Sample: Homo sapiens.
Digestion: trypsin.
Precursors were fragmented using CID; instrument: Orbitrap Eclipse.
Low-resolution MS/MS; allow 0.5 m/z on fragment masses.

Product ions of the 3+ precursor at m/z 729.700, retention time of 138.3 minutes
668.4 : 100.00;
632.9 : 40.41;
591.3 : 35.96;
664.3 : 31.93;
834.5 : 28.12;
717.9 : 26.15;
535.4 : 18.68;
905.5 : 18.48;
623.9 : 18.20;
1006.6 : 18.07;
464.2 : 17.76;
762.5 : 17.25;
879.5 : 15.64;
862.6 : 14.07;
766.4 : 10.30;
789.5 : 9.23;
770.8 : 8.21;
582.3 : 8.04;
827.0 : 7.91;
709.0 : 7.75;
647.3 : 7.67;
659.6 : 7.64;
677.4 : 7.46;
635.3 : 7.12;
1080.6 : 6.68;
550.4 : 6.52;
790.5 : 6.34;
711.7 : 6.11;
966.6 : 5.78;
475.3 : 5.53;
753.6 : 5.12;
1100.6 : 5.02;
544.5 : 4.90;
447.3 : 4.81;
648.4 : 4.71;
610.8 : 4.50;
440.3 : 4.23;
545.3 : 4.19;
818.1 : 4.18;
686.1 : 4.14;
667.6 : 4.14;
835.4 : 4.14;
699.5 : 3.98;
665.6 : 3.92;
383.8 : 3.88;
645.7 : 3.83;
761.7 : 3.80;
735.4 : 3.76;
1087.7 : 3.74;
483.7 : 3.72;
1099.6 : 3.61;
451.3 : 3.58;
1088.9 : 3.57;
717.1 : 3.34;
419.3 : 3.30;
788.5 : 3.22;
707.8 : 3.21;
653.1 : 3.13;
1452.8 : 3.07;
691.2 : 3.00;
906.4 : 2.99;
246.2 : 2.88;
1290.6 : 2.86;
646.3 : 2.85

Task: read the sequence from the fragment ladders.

With m/z 729.700 and charge 3+, the precursor has a neutral mass of 2186.078 Da.

y ions read from the C-terminal end; the starting point is water plus a proton (19.018):
y2 246.2: +227.2 = a mass that would fit A + R, or L/I + N, or Q + V
y? 464.2: +218.0 = a mass that would fit A + F, or A + M(+15.99), or M + S
y? 535.4: +71.2 = A
y? 664.3: +128.9 = E
y? 735.4: +71.1 = A
y? 834.5: +99.1 = V
y? 905.5: +71.0 = A
y? 1006.6: +101.1 = T
From the final y ion to the whole peptide (MH+): 1180.5 = a gap, left open

b ladder (N-terminus first), start = proton (1.007):
b? 635.3: +634.3 = a gap, left open
b? 766.4: +131.1 = M
b? 879.5: +113.1 = L/I
b? 966.6: +87.1 = S
b? 1080.6: +114.0 = N
b? 1452.8: +372.2 = possibly W + W

Between the cleavages of b 1080.6 and y 1006.6, by the precursor mass: 100.9 = T

These steps get as far as [634.3]MLSNTTAVAEA[218.0][227.2], leaving the gaps open. L = Leu or Ile.

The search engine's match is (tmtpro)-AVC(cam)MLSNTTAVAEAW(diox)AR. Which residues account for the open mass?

Gap 634.3 -> (tmtpro)-AVC(cam) (634.343)
Gap 218.0 -> W(diox) (218.069)
Gap 227.2 -> AR (227.138)
The whole peptide comes to 2186.078 Da, against 2186.078 measured.

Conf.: probable, 90%
Fragment ions:
246.2: y2
464.2: y3
535.4: y4
582.3: b8-H2O^2
591.3: b8^2
632.9: b9-H2O^2
635.3: b3
647.3: y5-NH3
664.3: y5
668.4: b10-H2O^2
677.4: b10^2
717.9: b11-H2O^2
735.4: y6
762.5: b12^2
766.4: b4
818.1: b13-H2O^2
827.0: b13^2
834.5: y7
835.4: y7 13C
862.6: b14^2
879.5: b5
905.5: y8
966.6: b6
1006.6: y9
1080.6: b7
1290.6: y12-H2O
1452.8: b11